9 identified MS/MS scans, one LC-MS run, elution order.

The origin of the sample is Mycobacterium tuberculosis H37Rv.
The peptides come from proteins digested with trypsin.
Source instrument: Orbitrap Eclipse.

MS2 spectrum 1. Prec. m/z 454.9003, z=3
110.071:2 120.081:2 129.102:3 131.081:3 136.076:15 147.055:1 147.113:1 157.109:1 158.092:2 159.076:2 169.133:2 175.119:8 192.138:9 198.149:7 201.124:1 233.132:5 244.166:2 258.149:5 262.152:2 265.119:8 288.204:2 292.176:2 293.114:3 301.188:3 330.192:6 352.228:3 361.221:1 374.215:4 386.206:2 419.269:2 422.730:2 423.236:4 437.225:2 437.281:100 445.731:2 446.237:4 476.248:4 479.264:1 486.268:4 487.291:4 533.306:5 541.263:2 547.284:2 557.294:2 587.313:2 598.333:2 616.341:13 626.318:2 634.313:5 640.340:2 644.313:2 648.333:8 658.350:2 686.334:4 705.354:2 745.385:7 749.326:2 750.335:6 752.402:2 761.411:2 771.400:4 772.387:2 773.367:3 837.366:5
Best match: KDAELTASADSVR
Confidence: 90%
Modifications: none
Calculated monoisotopic mass: 1361.6787 Da
Mass error: +0.3 ppm
Explained intensity: 8%
Peak annotations: y1-H2O = 157.109; y1-NH3 = 158.092; y1 = 175.119; y3 = 361.221; y4 = 476.248; y5 = 547.284; b5 = 557.294; y6 = 634.313; y7 = 705.354

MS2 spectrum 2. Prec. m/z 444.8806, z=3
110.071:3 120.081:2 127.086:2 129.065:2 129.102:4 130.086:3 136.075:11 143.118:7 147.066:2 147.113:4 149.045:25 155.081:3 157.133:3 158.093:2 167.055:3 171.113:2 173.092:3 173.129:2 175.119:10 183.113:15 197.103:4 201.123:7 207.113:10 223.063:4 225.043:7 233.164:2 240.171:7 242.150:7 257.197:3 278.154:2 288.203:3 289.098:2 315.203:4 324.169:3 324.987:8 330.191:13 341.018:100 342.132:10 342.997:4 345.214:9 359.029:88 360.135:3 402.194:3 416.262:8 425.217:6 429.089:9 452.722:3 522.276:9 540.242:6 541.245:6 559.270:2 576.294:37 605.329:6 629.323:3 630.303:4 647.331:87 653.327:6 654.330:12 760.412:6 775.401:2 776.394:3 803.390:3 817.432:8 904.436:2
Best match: EVEATGSHPFMK
Confidence: 90%
Modifications: none
Calculated monoisotopic mass: 1331.6180 Da
Mass error: +1.5 ppm
Explained intensity: 7%
Peak annotations: immonium H = 110.071; immonium F = 120.081; y1-H2O = 129.102; y1-NH3 = 130.086; y1 = 147.113; a2 = 201.123; y2 = 278.154; y7++ = 402.194; y8++ = 452.722; y4 = 522.276; y7 = 803.390; y8 = 904.436
Probably mixed in: AGIAC[+57.0215]QLR (2+, m/z 444.74): b2 = 129.065; y1 = 175.119; b3 = 242.150; y2 = 288.203; y3 = 416.262; y4 = 576.294; y5 = 647.331; y6 = 760.412; y7 = 817.432

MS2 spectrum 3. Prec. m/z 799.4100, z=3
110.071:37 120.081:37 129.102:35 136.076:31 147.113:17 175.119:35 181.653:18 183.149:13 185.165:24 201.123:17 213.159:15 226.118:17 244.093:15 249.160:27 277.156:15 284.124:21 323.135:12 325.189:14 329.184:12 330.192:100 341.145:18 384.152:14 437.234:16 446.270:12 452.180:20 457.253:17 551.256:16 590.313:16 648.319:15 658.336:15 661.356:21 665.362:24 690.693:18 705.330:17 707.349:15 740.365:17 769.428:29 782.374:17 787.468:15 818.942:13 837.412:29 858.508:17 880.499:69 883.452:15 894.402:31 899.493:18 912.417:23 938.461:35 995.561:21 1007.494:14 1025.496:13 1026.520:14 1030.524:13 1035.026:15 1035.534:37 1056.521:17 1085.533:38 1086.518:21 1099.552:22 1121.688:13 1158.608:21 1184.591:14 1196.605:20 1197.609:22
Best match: VLQATNNDKDIVFTGDTLFER
Confidence: 90%
Modifications: none
Calculated monoisotopic mass: 2395.2020 Da
Mass error: +2.6 ppm
Explained intensity: 21%
Peak annotations: immonium F = 120.081; y1 = 175.119; a2 = 185.165; b2 = 213.159; y3++ = 226.118; y5 = 665.362; y7 = 837.412; y8 = 938.461; y9 = 1085.533; b10 = 1099.552; y10 = 1184.591
Probably mixed in: QGPGEVTAGDIVPPAGVTVHNPGMHIATLNDK (4+, m/z 798.91): y1 = 147.113; y5 = 590.313; y6 = 661.356; b11 = 1025.496; y11 = 1196.605

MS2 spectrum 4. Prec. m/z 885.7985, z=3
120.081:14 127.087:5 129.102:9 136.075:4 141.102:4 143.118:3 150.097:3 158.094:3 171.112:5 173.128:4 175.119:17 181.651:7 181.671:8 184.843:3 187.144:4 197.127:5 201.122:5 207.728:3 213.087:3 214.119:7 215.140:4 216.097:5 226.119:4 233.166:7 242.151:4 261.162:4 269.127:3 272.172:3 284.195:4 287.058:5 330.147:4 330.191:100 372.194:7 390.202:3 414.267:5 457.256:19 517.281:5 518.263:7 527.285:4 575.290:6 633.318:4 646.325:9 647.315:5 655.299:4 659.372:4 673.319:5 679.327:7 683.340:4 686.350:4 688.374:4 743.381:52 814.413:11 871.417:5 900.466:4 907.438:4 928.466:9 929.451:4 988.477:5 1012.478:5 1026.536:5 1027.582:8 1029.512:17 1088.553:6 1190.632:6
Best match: FLEQLGILQPTDTGITNAPAGSAQGR
Confidence: 90%
Modifications: none
Calculated monoisotopic mass: 2654.3664 Da
Mass error: +2.7 ppm
Explained intensity: 38%
Peak annotations: immonium F = 120.081; y1-NH3 = 158.094; y1 = 175.119; int(AGS) = 216.097; int(PAG) = 226.119; a2 = 233.166; b2 = 261.162; int(LGI) = 284.195; y8++ = 372.194; b3 = 390.202; b4 = 518.263; y6 = 575.290; y7 = 646.325; b6 = 688.374; y8 = 743.381; y9 = 814.413; y18++ = 871.417; y10 = 928.466; y11-NH3 = 1012.478; y11 = 1029.512

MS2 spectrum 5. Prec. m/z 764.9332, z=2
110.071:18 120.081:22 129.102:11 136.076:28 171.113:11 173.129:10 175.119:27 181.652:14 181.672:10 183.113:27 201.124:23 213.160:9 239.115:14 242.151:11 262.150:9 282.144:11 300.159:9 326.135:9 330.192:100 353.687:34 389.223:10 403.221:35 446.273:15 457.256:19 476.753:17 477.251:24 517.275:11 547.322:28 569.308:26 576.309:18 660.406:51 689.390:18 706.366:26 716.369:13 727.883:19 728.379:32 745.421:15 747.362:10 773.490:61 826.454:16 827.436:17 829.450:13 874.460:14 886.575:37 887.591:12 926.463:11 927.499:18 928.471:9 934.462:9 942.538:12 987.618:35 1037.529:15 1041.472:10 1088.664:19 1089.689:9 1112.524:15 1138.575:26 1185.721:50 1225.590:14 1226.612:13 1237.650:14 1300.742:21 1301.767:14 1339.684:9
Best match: EVDPTTLLLTGLTR
Confidence: 99%
Modifications: none
Calculated monoisotopic mass: 1527.8508 Da
Mass error: +0.7 ppm
Explained intensity: 29%
Peak annotations: y1 = 175.119; a2 = 201.124; b3-H2O = 326.135; y4 = 446.273; y5 = 547.322; y6 = 660.406; y7 = 773.490; y8 = 886.575; y9 = 987.618; y10 = 1088.664; y11 = 1185.721; y12 = 1300.742

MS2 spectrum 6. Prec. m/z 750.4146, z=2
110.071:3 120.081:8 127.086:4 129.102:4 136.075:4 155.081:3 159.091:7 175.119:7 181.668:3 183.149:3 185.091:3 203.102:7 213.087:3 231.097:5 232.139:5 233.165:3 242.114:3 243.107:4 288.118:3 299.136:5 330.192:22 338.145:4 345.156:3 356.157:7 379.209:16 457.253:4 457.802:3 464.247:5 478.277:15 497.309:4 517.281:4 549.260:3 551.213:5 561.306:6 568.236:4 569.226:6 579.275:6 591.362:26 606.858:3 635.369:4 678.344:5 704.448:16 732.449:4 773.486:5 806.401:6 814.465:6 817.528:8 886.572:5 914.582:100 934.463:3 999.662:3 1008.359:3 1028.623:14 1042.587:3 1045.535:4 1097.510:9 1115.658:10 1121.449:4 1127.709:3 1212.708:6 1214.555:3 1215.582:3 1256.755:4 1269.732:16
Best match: TEGPSNPLILVFGR
Confidence: 99%
Modifications: none
Calculated monoisotopic mass: 1498.8144 Da
Mass error: +0.2 ppm
Explained intensity: 64%
Peak annotations: immonium F = 120.081; int(GP-CO) = 127.086; int(GP) = 155.081; y1 = 175.119; int(PS) = 185.091; a2 = 203.102; b2-H2O = 213.087; b2 = 231.097; y2 = 232.139; int(GPS) = 242.114; b3 = 288.118; int(PSN) = 299.136; int(GPSN) = 356.157; y3 = 379.209; y4 = 478.277; b6-H2O = 568.236; b6-NH3 = 569.226; y5 = 591.362; y11++ = 606.858; y12++ = 635.369; y6 = 704.448; y7 = 817.528; y8 = 914.582; y9 = 1028.623; y10 = 1115.658; y11 = 1212.708; y12 = 1269.732

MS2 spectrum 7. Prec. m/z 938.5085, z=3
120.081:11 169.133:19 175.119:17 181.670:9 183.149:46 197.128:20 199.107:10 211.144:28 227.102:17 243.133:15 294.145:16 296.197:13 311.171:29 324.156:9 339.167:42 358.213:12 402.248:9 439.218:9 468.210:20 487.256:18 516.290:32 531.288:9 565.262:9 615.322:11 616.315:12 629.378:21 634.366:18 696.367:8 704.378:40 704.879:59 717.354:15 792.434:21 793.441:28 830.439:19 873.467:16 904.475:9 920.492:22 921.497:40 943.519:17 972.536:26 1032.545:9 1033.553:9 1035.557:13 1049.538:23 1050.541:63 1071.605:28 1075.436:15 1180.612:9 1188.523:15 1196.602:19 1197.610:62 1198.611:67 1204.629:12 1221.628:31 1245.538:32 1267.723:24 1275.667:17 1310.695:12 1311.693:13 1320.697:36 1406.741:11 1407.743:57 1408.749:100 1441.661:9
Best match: VSVWELLHAADVPEPVVVDEAVQLAK
Confidence: 90%
Modifications: none
Calculated monoisotopic mass: 2812.5011 Da
Mass error: +0.9 ppm
Explained intensity: 16%
Peak annotations: y12++ = 634.366; b6-H2O = 696.367; y8 = 873.467; b17++ = 921.497; y9 = 972.536; b9 = 1035.557; y10 = 1071.605; b11 = 1221.628; y12 = 1267.723; b12 = 1320.697

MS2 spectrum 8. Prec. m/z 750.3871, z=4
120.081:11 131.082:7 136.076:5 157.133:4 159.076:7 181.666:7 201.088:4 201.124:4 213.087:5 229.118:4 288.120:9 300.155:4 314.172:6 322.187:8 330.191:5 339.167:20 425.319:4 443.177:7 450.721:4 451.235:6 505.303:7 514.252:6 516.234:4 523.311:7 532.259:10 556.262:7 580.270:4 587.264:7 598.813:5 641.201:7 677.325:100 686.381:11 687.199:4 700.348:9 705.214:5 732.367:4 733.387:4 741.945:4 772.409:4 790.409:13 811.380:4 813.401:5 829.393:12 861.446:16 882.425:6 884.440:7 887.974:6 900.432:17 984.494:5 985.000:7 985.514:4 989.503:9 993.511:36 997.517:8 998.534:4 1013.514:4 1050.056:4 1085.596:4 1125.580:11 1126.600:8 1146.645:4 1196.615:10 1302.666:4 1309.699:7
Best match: SAEVEALEALPDTEIKEALQALPEEFR
Confidence: 99%
Modifications: none
Calculated monoisotopic mass: 2997.5183 Da
Mass error: +0.3 ppm
Explained intensity: 67%
Peak annotations: immonium F = 120.081; a2 = 131.082; b2 = 159.076; int(AE) = 201.088; int(EV-CO) = 201.124; int(PD) = 213.087; int(EV) = 229.118; b3 = 288.120; int(AEV) = 300.155; int(EAL) = 314.172; y2 = 322.187; y5++ = 339.167; int(PDTE) = 443.177; y3 = 451.235; b5 = 516.234; int(PDTEI) = 556.262; y4 = 580.270; b6 = 587.264; y5 = 677.325; b7 = 700.348; y6 = 790.409; b8-H2O = 811.380; b8 = 829.393; y7 = 861.446; b9-H2O = 882.425; b9 = 900.432; y17-NH3++ = 985.000; a10 = 985.514; y8 = 989.503; y17++ = 993.511; b10 = 1013.514; y18++ = 1050.056; y11 = 1302.666

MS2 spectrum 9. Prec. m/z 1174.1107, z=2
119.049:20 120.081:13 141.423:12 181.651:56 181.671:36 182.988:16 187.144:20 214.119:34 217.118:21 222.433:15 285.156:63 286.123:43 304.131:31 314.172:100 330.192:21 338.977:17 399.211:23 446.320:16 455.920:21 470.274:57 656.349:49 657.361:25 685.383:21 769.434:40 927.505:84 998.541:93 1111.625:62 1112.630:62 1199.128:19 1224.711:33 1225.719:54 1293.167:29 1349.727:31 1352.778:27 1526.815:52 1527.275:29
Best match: MATITDSFQQLLAGTLWRPPT
Confidence: 99%
Modifications: none
Calculated monoisotopic mass: 2346.2042 Da
Mass error: +1.1 ppm
Explained intensity: 55%
Peak annotations: immonium F = 120.081; y2 = 217.118; b3-H2O = 286.123; b3 = 304.131; y3 = 314.172; b4-H2O = 399.211; y4 = 470.274; y5 = 656.349; y6 = 769.434; y8 = 927.505; y9 = 998.541; y10 = 1111.625; y10 M+1 = 1112.630; y11 = 1224.711; y12 = 1352.778